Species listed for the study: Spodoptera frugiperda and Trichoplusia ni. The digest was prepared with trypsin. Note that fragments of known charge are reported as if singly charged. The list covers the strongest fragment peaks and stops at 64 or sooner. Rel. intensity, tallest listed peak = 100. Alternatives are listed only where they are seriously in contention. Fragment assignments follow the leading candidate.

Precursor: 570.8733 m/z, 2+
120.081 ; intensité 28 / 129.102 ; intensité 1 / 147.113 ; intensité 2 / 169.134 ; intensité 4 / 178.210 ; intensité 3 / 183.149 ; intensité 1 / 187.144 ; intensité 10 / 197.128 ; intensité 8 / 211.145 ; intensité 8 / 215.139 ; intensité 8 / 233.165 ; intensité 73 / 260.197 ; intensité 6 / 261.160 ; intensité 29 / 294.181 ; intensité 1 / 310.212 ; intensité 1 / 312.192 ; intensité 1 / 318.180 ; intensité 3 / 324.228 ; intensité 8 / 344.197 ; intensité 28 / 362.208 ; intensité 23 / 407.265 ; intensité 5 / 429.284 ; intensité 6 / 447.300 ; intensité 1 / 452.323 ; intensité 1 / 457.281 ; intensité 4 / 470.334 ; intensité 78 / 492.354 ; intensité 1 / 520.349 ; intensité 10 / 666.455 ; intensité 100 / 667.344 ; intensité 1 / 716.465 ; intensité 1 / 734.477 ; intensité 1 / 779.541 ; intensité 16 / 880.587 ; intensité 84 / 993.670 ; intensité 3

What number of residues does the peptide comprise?
A total of 10 residues.

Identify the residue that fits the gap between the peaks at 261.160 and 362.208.
Subtraction gives 101.048, which matches the residue mass of threonine (T) (101.048).

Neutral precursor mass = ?
Take the m/z, subtract 1.00728, multiply what remains by 2, and you get 1139.732 Da.

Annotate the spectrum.
  120.081 imm F
  129.102 y1-H2O
  147.113 y1
  169.134 int PV-CO
  183.149 int LP-CO
  187.144 int IT-CO
  197.128 int PV
  211.145 int LP
  215.139 int IT
  233.165 a2
  260.197 y2
  261.160 b2
  294.181 int PVP
  310.212 int LPV
  312.192 int TLP
  324.228 int PLL
  344.197 b3-H2O
  362.208 b3
  407.265 int LPVP
  452.323 y4-H2O
  457.281 b4-H2O
  470.334 y4
  520.349 int PVPLL
  666.455 y6
  779.541 y7
  880.587 y8
  993.670 y9

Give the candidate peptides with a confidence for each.
1. FITLPVPLLK [confident]

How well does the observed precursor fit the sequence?
Theory gives m/z 570.8732; the error is then +0.2 ppm.

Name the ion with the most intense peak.
The peak at m/z 666.455 is y6: the last 6 residues (PVPLLK), charge 1+.

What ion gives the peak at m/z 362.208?
m/z 362.208: b3, the first 3 residues (FIT), charge 1+.